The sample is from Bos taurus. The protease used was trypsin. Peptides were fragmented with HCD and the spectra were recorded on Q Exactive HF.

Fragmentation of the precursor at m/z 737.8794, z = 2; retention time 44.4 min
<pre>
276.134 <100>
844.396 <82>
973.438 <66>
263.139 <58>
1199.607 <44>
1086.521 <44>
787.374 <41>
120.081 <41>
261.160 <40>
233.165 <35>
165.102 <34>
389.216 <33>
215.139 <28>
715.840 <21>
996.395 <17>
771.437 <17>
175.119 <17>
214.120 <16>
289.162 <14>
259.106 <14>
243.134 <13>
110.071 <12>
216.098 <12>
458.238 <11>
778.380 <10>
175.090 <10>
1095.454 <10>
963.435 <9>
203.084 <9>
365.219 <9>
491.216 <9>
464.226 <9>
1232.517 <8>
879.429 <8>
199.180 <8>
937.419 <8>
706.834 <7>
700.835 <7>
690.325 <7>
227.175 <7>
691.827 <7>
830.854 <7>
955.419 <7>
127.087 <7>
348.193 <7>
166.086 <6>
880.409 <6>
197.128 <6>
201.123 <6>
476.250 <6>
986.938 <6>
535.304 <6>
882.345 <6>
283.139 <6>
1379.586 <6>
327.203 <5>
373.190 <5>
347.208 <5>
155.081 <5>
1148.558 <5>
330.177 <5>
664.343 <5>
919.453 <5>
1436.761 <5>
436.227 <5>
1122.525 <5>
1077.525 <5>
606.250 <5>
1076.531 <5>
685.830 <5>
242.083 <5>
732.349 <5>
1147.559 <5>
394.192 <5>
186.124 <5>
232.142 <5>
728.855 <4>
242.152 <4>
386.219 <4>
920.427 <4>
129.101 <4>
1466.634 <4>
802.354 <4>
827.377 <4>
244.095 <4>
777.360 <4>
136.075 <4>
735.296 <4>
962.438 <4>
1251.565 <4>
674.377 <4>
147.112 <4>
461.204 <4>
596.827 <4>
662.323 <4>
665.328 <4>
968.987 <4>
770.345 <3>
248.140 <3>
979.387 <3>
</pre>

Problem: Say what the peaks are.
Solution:
ion	m/z
y(1)	175.12
y(2)	232.14
y(4)	464.23
y(6)	690.33
y(7)	787.37
y(7)++	394.19
y(8)	844.40
y(9)	973.44
y(10)	1086.52
y(11)	1199.61
b(2)	276.13
b(3)	389.22
y(7)-NH3	770.35
y(8)-NH3	827.38
y(9)-H2O	955.42
b(2)-NH3	259.11
a(2)	248.14
int GP-CO	127.09
int GP	155.08
int LL-CO	199.18
int LE-CO	215.14
int LL	227.18
int LE	243.13
imm F	120.08

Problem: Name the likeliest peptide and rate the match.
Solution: FQLLEGPPETMGR
Confidence: 0.90
Not ruled out: none